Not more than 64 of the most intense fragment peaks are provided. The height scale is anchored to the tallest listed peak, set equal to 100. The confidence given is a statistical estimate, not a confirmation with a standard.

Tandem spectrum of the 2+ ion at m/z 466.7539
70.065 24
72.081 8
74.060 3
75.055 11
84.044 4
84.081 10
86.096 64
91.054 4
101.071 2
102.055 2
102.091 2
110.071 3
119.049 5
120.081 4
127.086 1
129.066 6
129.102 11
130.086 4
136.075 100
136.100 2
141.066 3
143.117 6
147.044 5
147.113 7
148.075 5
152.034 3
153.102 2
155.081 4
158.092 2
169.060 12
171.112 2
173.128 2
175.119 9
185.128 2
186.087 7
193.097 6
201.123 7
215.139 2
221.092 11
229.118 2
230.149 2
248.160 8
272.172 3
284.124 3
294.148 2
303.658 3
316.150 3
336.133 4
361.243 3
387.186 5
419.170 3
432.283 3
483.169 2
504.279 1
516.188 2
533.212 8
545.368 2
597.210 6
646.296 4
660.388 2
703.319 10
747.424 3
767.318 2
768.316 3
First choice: GQSDIAITK
Assignment confidence: 99%
Formula: C39H69N11O15 | Calculated mass: 931.4975 Da | Error: -4.5 ppm | Matched intensity: 35% | Species: Homo sapiens | Order not shown by the fragments: G1-Q2
Fragment matches:
ion	m/z
y1	147.113
y2	248.160
y3	361.243
y4	432.283
y5	545.368
y6	660.388
y7	747.424
b2	186.087
y1-H2O	129.102
y1-NH3	130.086
y2-H2O	230.149
b2-NH3	169.060
a2	158.092
internal SDI	316.150
internal SDIA	387.186
imm T	74.060
imm Q-NH3	84.044
imm K-NH3	84.081
imm L/I	86.096
imm Q	101.071

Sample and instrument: Species listed for the study: Caenorhabditis elegans and Homo sapiens. Proteolysis: trypsin. Fragment spectra were generated by HCD and measured on Q Exactive HF.